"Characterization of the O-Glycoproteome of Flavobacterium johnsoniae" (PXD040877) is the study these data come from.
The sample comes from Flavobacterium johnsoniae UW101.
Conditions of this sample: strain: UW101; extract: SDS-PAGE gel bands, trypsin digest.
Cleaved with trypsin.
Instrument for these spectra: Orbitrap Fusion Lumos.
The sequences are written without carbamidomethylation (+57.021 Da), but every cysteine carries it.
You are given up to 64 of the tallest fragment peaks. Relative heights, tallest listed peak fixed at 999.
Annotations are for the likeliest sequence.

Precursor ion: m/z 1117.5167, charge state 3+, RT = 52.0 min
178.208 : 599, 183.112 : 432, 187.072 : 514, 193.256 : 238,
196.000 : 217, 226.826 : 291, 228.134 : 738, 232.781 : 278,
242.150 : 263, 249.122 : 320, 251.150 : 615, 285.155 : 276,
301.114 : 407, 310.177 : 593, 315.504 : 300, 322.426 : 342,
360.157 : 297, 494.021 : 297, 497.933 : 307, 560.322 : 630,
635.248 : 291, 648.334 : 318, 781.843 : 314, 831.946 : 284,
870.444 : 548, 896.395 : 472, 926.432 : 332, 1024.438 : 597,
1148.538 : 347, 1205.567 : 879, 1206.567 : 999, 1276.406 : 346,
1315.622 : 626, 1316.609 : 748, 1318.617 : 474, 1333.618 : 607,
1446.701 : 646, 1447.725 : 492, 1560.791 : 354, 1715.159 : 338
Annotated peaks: 310.177 y2, 560.322 y4, 870.444 y6, 1148.538 y8, 1205.567 y9, 1333.618 y10, 1446.701 y11, 228.134 b2, 285.155 b3, 1315.622 y10-H2O, 301.114 internal NGE, 1206.567 y9 13C
Candidate: INGEGEGMSFTEFTYQLIQGYDFYHLYK
Assignment confidence: 90%
Error: +0.1 ppm
Backbone bonds with an ion: 9 of 27
Protein match: Tyrosine--tRNA ligase (tyrS, A5FMI1)
Protein positions: 158-185
Organism: Flavobacterium johnsoniae